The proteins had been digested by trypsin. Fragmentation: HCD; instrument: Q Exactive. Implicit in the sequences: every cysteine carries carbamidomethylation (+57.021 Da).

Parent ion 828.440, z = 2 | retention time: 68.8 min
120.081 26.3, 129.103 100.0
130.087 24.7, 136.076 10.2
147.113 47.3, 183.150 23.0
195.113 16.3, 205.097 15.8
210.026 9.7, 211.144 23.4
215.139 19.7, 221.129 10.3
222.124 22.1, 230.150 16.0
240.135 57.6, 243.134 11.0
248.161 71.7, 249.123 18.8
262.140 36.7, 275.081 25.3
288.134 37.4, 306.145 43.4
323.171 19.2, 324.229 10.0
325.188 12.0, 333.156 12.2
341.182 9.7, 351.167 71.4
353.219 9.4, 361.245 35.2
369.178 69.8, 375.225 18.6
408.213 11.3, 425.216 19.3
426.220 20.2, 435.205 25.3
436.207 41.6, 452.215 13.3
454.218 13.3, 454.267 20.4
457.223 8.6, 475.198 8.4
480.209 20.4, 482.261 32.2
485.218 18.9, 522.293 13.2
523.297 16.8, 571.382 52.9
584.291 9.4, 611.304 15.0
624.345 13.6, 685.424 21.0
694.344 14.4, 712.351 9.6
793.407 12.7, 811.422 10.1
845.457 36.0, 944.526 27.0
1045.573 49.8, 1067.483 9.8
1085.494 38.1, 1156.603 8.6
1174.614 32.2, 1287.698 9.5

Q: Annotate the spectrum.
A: y1-18 at 129.103, y1-17 at 130.087, y1 at 147.113, PI-28 internal at 183.150, PI internal at 211.144, IT internal at 215.139, b2-18 at 222.124, y2-18 at 230.150, b2 at 240.135, EL internal at 243.134, y2 at 248.161, CN internal at 275.081, PII internal at 324.229, NPI internal at 325.188, a3 at 341.182, b3-18 at 351.167, y3 at 361.245, b3 at 369.178, a4 at 454.267, SICN internal at 475.198, b4 at 482.261, ICNP internal at 485.218, y5 at 571.382, b5 at 611.304, y6 at 685.424, b7-18 at 793.407, b7 at 811.422, y7 at 845.457, y9 at 1045.573, b9-18 at 1067.483, b9 at 1085.494, y10-18 at 1156.603, y10 at 1174.614, y11 at 1287.698

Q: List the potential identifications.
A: (-17.03)-QKELESICNPIITK
Probability correct: 99%
Other contenders: none